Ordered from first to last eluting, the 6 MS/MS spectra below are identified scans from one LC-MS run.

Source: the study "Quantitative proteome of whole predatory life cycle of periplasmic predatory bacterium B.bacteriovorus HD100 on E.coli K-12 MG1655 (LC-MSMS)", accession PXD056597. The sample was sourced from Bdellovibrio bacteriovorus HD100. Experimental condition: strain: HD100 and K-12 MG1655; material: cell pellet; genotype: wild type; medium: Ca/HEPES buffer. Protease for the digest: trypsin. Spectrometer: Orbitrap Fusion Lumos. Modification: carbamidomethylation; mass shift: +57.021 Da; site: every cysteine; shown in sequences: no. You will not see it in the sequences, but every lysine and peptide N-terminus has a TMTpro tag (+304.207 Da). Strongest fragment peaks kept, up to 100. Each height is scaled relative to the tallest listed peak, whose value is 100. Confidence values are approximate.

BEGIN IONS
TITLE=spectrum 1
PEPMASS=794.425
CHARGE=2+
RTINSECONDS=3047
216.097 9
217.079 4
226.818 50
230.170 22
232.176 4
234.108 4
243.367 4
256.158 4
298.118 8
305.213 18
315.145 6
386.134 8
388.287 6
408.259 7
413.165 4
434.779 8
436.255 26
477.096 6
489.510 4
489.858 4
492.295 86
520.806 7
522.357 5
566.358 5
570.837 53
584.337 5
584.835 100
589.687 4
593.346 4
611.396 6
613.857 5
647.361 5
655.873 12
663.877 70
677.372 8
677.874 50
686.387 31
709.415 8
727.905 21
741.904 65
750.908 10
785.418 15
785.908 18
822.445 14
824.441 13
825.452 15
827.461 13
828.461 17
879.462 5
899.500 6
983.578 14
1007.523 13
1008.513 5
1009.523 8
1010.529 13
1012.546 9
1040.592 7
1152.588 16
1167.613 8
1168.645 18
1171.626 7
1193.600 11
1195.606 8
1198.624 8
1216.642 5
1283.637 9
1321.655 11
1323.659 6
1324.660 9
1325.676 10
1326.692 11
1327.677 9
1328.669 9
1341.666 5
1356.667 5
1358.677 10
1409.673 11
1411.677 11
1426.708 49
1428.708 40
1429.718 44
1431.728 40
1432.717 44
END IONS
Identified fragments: 584.84: b5++, 741.90: b7++, 677.87: b6++, 436.26: b1, 785.91: prec-NH3++, 305.21: intact tag, 1152.59: y7, 785.42: prec-H2O++, 983.58: b3, 216.10: y2-H2O, 520.81: b4++, 1040.59: b4, 408.26: a1, 234.11: y2, 217.08: y2-NH3
Putative IDs:
- MKDGQWQS 95%
Formula: C57[13C]14H112N14[15N]4O20S
Calculated monoisotopic mass: 1586.8372 Da
Protein: Lipoprotein-releasing system ATP-binding protein LolD (lolD, Q6MMY0)
Position in protein: 213-220
Neutral mass: 1586.835 Da
Residues whose order the peaks leave open: K2-D3

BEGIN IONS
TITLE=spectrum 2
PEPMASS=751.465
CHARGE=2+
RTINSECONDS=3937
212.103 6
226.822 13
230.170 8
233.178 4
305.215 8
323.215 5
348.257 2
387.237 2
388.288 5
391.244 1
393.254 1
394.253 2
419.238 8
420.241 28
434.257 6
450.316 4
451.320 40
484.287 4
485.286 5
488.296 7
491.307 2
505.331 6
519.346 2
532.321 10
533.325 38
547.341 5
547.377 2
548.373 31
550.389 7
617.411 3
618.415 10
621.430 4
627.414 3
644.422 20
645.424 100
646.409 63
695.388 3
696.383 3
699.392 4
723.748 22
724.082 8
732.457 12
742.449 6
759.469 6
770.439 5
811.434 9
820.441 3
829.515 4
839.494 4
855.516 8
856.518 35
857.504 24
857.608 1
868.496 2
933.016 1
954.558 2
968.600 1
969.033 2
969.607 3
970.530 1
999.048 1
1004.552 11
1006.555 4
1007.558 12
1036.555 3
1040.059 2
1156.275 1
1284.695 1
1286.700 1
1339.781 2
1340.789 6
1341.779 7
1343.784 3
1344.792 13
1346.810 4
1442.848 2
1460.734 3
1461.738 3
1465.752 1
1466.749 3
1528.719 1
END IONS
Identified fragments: 645.42: y3, 646.41: b3, 451.32: y1, 533.33: b2, 856.52: y5, 548.37: y2, 420.24: b1, 857.50: b5, 618.42: a3, 305.22: intact tag, 759.47: y4, 212.10: int PN, 505.33: a2, 829.52: a5, 839.49: b5-H2O, 627.41: y3-H2O, 969.61: y6, 954.56: b6
Putative IDs:
- DLLPNPPK 99%
Formula: C57[13C]14H118N12[15N]4O18
Calculated monoisotopic mass: 1500.9161 Da
Protein: Maltose/maltodextrin-binding periplasmic protein (malE, P0AEX9)
Position in protein: 146-153
Neutral mass: 1500.915 Da
Residues whose order the peaks leave open: none

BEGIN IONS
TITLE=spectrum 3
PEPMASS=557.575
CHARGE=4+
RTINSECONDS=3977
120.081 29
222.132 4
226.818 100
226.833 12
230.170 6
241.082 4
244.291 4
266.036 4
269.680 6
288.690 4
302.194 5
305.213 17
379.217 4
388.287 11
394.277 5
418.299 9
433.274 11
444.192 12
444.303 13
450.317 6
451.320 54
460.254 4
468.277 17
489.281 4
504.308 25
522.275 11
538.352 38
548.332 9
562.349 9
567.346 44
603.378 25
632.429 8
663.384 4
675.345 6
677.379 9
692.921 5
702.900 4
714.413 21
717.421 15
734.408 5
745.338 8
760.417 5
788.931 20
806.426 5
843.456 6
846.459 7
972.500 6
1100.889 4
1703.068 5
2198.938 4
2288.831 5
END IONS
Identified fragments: 451.32: y1, 567.35: b2, 538.35: y2, 120.08: imm. F, 714.41: b3, 788.93: b8++, 305.21: intact tag, 468.28: b1, 677.38: int EKD, 972.50: b5, 843.46: b4, 269.68: y2++, 692.92: y7++, 760.42: b7++, 806.43: int EEKD, 702.90: b6++
Putative IDs:
- YVFEEKDGLSK 99%
Formula: C84[13C]21H166N16[15N]6O29
Calculated monoisotopic mass: 2226.2718 Da
Protein: Uncharacterized protein (Bd2927, Q6MJ56)
Position in protein: 326-336
Neutral mass: 2226.271 Da
Residues whose order the peaks leave open: none

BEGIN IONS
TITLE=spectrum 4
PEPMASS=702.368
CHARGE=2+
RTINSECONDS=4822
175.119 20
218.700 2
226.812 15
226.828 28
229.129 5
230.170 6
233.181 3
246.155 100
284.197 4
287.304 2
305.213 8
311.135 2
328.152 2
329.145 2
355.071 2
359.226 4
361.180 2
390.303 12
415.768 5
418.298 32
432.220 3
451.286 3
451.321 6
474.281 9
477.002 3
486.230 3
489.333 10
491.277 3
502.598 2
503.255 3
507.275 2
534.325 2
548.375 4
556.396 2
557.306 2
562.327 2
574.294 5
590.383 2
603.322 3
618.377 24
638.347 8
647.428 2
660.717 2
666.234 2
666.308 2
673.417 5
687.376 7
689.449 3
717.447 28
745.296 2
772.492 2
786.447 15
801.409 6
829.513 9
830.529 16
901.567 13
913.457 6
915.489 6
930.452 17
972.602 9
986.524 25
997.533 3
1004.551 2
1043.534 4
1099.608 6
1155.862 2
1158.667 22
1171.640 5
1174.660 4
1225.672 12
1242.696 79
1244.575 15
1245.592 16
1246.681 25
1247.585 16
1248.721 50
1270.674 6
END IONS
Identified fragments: 175.12: y1, 930.45: b5, 474.28: y3, 638.35: b3, 305.21: intact tag, 801.41: b4, 913.46: y6, 1043.53: b6, 603.32: y4, 491.28: b2
Putative IDs:
- GEFYELWR 90%
Formula: C61[13C]7H95N13[15N]2O17
Calculated monoisotopic mass: 1402.7206 Da
Protein: HD-GYP domain-containing protein (Bd1762, Q6MM79)
Position in protein: 283-290
Neutral mass: 1402.721 Da
Residues whose order the peaks leave open: G1-E2

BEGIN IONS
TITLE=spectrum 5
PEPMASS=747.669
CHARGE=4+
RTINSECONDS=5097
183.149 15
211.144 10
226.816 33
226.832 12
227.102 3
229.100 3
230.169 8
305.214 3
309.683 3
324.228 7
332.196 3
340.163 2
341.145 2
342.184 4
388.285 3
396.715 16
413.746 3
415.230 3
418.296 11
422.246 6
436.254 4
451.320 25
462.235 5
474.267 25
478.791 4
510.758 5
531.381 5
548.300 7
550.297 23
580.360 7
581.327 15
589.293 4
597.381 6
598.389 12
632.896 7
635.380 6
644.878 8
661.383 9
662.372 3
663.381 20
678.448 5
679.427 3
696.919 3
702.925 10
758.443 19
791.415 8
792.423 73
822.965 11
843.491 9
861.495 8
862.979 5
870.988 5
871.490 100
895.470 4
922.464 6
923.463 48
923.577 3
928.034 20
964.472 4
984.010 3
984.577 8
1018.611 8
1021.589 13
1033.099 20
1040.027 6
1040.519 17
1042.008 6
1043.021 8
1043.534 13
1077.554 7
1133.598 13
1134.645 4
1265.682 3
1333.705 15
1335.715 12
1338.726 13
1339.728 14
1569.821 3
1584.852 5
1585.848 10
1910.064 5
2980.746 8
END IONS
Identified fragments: 871.49: y12++, 792.42: b4, 923.46: b5, 451.32: y1, 550.30: b2, 1033.10: y15++, 663.38: b3, 928.03: y13++, 758.44: y10++, 183.15: int PI-CO, 581.33: y12+++, 1133.60: b7, 822.97: y11++, 211.14: int PI, 644.88: y8++, 984.58: y14++, 1018.61: y6, 324.23: int PIL, 580.36: y2, 635.38: a3, 862.98: y12-NH3++, 895.47: a5, 342.18: int MPI, 436.25: b1, 679.43: y3, 227.10: int PE, 305.21: intact tag, 229.10: int MP, 341.15: int PEN
Putative IDs:
- MNIEMPILPENLNRPEIVEK 99%
Formula: C120[13C]14H225N29[15N]4O38S2
Calculated monoisotopic mass: 2986.6481 Da
Protein: Predicted hydrolase of HD superfamily (Bd2777, Q6MJK0)
Position in protein: 1-20
Neutral mass: 2986.647 Da
Residues whose order the peaks leave open: N11-L12, N13-R14, P15-I17
Probable second peptide in the scan: LLFVEDIGER (2+, m/z 747.93): 474.27: y4, 531.38: b2, 589.29: y5, 678.45: b3, 964.47: y8, 1021.59: b6, 1077.55: y9

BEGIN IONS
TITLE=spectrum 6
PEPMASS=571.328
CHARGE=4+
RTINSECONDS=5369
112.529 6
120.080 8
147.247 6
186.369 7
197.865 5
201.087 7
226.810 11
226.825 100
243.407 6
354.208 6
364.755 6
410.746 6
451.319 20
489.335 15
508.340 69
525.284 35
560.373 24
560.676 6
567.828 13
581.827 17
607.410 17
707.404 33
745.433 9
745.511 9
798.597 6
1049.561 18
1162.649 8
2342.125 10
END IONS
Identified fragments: 508.34: y2, 707.40: b4, 560.37: b3, 451.32: y1, 1049.56: b7, 607.41: y3, 489.34: b2, 1162.65: b8, 201.09: int AE
Putative IDs:
- AIAM[Oxidation]INDIIAEAEVGK 99%
Formula: C88[13C]14H174N20[15N]4O31S
Calculated monoisotopic mass: 2281.2849 Da
Protein: Polyribonucleotide nucleotidyltransferase (pnp, Q6MMS2)
Position in protein: 611-626
Neutral mass: 2281.283 Da
Residues whose order the peaks leave open: A1-I2, I5-D7, I9-E13